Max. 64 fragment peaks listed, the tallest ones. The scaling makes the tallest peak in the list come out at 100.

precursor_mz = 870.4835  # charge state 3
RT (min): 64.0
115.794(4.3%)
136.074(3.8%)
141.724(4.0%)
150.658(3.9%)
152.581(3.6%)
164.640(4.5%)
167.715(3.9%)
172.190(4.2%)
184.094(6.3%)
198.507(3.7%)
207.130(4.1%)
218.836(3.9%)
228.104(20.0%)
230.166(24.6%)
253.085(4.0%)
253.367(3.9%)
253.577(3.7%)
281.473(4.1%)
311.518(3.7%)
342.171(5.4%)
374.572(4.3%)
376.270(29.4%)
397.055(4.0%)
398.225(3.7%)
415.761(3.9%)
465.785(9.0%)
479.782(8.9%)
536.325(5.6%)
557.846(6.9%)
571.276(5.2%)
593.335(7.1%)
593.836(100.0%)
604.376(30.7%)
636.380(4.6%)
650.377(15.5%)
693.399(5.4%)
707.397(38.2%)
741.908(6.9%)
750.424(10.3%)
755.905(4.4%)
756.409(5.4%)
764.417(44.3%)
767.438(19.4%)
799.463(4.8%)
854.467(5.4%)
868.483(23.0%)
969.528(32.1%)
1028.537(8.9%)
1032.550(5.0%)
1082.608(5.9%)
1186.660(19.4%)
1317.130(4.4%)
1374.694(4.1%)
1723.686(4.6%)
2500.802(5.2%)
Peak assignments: 376.270 = y1 +K[+229.1629], 604.376 = y2 +K[+100.0160], 767.438 = y3 +Y, 868.483 = y4 +T, 969.528 = y5 +T, 1082.608 = y6 +I, 479.782 = b4²⁺, 536.325 = b5²⁺ +L, 1186.660 = b6 +D, 593.836 = b6²⁺, 650.377 = b7²⁺ +I, 707.397 = b8²⁺ +N, 764.417 = b9²⁺ +N, 755.905 = b9-NH3²⁺, 342.171 = INN internal, 136.074 = immonium Y, 230.166 = tag ion, 756.409 = b9-NH3²⁺ M+1
Possible identities:
- [+229.1629]-NK[+229.1629]QELDINNITTYK[+100.0160]K[+229.1629] | very likely
Modifications: a TMT 6/10/11-plex tag on the N-terminus, a TMT 6/10/11-plex tag on K2, succinylation on K14 and a TMT 6/10/11-plex tag on K15
Molecular formula: C107[13C]12H196N25[15N]3O36
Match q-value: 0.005
Protein match: Calbindin (Calb1, P12658)
Protein positions: 222-236
Measured neutral mass: 2608.429 Da

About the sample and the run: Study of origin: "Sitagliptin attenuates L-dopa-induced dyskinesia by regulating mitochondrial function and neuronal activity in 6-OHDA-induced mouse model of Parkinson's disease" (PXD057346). The sample was taken from Mus musculus. The study tests whether sitagliptin, an antidiabetic drug, reduces L-dopa-induced dyskinesia in a mouse model of Parkinson's disease made by unilateral 6-OHDA lesion. Lesioned mice received L-dopa with vehicle or with sitagliptin for 11 days, and striatal proteomes were compared by TMT 11-plex labelling with high-pH fractionation. Sample details: run type: fraction series; material: striatum; mixed conditions: vehicle + L-dopa and sitagliptin + L-dopa; fraction: fraction 03. Protease for the digest: trypsin. Spectra were recorded on Orbitrap Exploris 240 using HCD fragmentation.